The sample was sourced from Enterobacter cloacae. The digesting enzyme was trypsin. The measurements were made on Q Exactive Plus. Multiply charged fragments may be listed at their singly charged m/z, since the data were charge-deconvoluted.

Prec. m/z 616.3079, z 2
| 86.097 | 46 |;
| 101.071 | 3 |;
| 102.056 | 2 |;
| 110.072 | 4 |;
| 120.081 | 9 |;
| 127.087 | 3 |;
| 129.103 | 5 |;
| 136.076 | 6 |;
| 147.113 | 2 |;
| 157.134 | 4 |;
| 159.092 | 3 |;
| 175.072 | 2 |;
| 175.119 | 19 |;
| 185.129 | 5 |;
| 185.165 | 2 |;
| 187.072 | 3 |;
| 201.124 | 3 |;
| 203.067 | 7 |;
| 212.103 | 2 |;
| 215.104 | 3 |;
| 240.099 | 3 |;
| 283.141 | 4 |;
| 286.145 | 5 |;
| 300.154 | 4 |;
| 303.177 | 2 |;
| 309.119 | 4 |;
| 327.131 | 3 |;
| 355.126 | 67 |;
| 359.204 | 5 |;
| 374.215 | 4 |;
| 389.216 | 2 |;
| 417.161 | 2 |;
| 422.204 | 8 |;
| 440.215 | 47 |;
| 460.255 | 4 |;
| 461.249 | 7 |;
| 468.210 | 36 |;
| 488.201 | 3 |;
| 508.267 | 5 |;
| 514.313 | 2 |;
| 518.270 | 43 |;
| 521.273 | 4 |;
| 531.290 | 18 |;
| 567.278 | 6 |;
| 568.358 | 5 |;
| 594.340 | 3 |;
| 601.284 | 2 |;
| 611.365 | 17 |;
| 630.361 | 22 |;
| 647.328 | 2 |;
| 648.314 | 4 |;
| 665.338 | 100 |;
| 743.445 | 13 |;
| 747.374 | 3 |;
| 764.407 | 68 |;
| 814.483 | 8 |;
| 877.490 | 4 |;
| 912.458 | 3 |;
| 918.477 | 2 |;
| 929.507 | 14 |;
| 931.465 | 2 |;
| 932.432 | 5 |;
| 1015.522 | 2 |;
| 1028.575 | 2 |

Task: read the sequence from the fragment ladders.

With a charge of 2+, the precursor at m/z 616.3079 amounts to 1230.601 Da as a neutral molecule.

y series, read from the C-terminus, starting from water plus a proton (19.018):
y1 175.119: +156.101 = R
y2 303.177: +128.058 = Q
y3 374.215: +71.038 = A
y4 461.249: +87.034 = S
y5 518.270: +57.021 = G
y6 665.338: +147.068 = F
y7 764.407: +99.069 = V
y8 877.490: +113.083 = L/I
Delta (MH+ - last y): 354.12 = an unassigned stretch

For the b series, read from the N-terminus and start from a proton (1.007):
b 240.099: +239.092 = an unassigned stretch
b 355.126: +115.027 = D
b 468.210: +113.084 = L/I
b 567.278: +99.068 = V

These singly charged ions give only part of the sequence: [gap 239.092]DLVFGSAQR. Any L could be I.

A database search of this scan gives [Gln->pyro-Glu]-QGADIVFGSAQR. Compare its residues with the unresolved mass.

[Gln->pyro-Glu]-QGA weighs 239.091, for the gap of 239.092.
The peptide's calculated mass is 1230.599 Da.

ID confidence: 99%
Peaks accounted for:
m/z 86.097: imm(L/I)
m/z 101.071: imm(Q)
m/z 120.081: imm(F)
m/z 175.119: y1
m/z 187.072: internal AD
m/z 212.103: a3
m/z 240.099: b3
m/z 300.154: internal ADI
m/z 303.177: y2
m/z 327.131: a4
m/z 355.126: b4
m/z 374.215: y3
m/z 440.215: a5
m/z 461.249: y4
m/z 468.210: b5
m/z 518.270: y5
m/z 567.278: b6
m/z 647.328: y6-H2O
m/z 648.314: y6-NH3
m/z 665.338: y6
m/z 747.374: y7-NH3
m/z 764.407: y7
m/z 877.490: y8